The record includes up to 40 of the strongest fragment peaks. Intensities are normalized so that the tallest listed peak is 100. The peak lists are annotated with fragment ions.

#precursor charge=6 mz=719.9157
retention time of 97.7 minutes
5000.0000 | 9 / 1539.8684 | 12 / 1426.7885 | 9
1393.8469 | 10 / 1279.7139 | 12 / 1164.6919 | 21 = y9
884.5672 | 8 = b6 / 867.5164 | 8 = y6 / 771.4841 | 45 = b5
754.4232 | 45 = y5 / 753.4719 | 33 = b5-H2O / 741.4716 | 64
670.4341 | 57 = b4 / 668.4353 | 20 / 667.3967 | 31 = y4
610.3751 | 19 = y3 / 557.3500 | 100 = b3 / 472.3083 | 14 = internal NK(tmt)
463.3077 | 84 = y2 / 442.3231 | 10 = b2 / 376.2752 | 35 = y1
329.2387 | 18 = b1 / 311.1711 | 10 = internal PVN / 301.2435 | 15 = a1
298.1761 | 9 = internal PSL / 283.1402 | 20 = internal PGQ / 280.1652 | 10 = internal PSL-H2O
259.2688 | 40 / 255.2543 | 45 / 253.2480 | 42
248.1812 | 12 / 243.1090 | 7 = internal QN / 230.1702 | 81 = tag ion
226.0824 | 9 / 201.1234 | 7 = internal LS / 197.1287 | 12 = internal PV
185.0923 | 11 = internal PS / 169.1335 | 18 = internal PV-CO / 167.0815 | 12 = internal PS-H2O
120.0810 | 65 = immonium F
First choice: (tmt)-VLDLTIPVNK(tmt)PGQLQSFLLSGTQNQPSLLSGFSK(tmt)
Confidence: good, 90%
Elemental formula: C188[13C]12H328N45[15N]3O56; Precursor mass error: -2.4 ppm; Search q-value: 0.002; Order not fixed by the main ion series: P7-Q25, P26-L28

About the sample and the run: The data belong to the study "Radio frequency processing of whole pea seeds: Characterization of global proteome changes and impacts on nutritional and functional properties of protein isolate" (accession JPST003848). Sample species: Lathyrus oleraceus subsp. oleraceus. Experimental condition: material: seed protein isolate. Digestion: trypsin. Instrument of acquisition: Q Exactive.